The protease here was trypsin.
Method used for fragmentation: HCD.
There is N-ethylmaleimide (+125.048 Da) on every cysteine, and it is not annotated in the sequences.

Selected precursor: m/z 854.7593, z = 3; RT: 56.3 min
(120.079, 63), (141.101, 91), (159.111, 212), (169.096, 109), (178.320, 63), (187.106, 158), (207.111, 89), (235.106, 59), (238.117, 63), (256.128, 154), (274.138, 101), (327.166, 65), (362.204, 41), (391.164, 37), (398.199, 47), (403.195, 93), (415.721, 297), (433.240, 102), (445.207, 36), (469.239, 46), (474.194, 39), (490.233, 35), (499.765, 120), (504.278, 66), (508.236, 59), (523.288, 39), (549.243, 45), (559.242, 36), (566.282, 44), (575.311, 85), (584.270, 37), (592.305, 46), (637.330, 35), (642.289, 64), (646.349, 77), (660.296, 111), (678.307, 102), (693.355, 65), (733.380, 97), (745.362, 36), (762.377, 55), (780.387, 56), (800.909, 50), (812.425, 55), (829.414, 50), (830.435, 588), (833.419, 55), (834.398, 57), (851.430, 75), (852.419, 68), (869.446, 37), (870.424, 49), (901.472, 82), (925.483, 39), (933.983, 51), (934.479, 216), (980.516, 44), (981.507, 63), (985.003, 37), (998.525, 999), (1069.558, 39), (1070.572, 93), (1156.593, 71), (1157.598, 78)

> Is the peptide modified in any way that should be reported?
No.

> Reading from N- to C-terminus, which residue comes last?
Lysine (K)

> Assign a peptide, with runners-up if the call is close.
{"SVSFSSTPLGPTGSTSAPAPSAAAANTK": "secure, 99%"}

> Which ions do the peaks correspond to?
* 362.204 = y3
* 433.240 = y4
* 504.278 = y5
* 575.311 = y6
* 646.349 = y7
* 733.380 = y8
* 830.435 = y9
* 415.721 = y9 2+
* 901.472 = y10
* 998.525 = y11
* 499.765 = y11 2+
* 1069.558 = y12
* 1156.593 = y13
* 933.983 = y21 2+
* 187.106 = b2
* 274.138 = b3
* 508.236 = b5
* 812.425 = y9-H2O
* 980.516 = y11-H2O
* 981.507 = y11-NH3
* 169.096 = b2-H2O
* 256.128 = b3-H2O
* 403.195 = b4-H2O
* 490.233 = b5-H2O
* 678.307 = b7-H2O
* 159.111 = a2
* 207.111 = internal SF-CO
* 235.106 = internal SF
* 327.166 = internal SAPA
* 398.199 = internal PSAAA
* 469.239 = internal PSAAAA
* 523.288 = internal PLGPTG
* 120.079 = imm(F)
* 1157.598 = y13 isotope

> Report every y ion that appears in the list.
y3, y4, y5, y6, y7, y8, y9, y10, y11, y12, y13 and y21.

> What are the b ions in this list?
b2, b3 and b5.

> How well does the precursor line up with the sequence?
Calc. m/z 854.7609, error -1.9 ppm.